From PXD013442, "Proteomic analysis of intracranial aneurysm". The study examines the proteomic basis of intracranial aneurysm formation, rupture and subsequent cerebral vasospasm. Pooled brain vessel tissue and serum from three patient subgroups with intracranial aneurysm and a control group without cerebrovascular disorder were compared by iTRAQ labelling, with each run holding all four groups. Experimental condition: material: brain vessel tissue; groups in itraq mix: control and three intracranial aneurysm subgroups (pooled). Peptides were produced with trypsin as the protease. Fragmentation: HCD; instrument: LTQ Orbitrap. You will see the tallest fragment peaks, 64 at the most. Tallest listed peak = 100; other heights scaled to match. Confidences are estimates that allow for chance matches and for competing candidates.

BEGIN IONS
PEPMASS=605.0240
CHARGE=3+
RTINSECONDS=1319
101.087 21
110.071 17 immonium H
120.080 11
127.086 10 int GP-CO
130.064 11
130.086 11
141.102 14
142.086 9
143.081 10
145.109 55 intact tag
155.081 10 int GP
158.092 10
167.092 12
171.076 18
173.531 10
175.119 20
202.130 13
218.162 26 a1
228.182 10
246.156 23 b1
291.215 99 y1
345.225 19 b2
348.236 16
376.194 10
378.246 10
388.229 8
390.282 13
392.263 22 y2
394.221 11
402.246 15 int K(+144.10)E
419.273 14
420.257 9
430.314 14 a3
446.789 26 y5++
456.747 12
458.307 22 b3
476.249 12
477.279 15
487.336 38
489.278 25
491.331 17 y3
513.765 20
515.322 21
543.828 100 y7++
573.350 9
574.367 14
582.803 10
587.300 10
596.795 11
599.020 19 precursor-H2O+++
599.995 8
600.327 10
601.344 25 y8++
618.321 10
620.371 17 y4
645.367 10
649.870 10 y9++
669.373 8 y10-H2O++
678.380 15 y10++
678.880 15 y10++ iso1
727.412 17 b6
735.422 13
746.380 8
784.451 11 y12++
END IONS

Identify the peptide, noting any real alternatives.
{"(+144.10)-TVIGPDGHK(+144.10)EVTK(+144.10)": 0.99}

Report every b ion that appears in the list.
b1, b2, b3 and b6.

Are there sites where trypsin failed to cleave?
1: after K9.

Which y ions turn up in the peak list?
y1, y2, y3, y4, y5, y7, y8, y9, y10 and y12.

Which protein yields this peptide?
Fibrinogen alpha chain (FGA, P02671), residues 468 to 480.